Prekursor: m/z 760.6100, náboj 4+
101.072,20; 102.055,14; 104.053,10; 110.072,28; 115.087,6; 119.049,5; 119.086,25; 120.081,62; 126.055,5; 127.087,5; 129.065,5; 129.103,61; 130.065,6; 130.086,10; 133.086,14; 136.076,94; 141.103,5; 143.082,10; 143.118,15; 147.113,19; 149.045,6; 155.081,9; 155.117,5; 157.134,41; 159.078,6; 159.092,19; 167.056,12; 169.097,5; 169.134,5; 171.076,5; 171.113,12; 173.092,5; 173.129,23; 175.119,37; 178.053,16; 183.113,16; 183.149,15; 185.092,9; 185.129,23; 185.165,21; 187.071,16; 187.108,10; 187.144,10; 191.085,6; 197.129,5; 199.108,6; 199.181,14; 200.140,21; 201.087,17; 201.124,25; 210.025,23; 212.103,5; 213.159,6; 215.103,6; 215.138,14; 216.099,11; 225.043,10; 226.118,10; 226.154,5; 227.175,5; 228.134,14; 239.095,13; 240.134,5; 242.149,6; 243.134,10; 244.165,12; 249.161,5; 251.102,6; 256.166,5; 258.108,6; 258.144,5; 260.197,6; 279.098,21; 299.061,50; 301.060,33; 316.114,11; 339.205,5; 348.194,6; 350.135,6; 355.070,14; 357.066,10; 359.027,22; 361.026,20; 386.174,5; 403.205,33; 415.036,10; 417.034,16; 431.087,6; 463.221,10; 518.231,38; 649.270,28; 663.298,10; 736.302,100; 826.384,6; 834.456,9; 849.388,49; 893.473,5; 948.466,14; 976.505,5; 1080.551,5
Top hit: ALYDAELSQMQTHISDTSVVLSMDNNR picked at isotope +1 [0.85]
Modifications: none
Bonds covered: 11 of 26
Precursor neutral mass: 3038.411 Da (M+1 peak)
Order taken from the database: A1-L2, A5-E6, L7-V19
Fragment annotation:
- y6, 736.30
- imm Y, 136.08
- y7, 849.39
- a2, 157.13
- y4, 518.23
- y1, 175.12
- y3, 403.21
- imm H, 110.07
- y5, 649.27
- b2, 185.13
- imm Q, 101.07
- y8, 948.47
- imm E, 102.06
- DAE internal, 316.11
- b4, 463.22
- b6, 663.30
- imm M, 104.05
- YDA internal, 350.14
- b3, 348.19
- y3-NH3, 386.17

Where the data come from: Organism(s): Homo sapiens. Recorded for this sample: material: peripheral blood mononuclear cells; treatment: untreated control; extract: nuclear proteins; method: Q Exactive LC-MS/MS. The digesting enzyme was trypsin. Fragmentation method: HCD.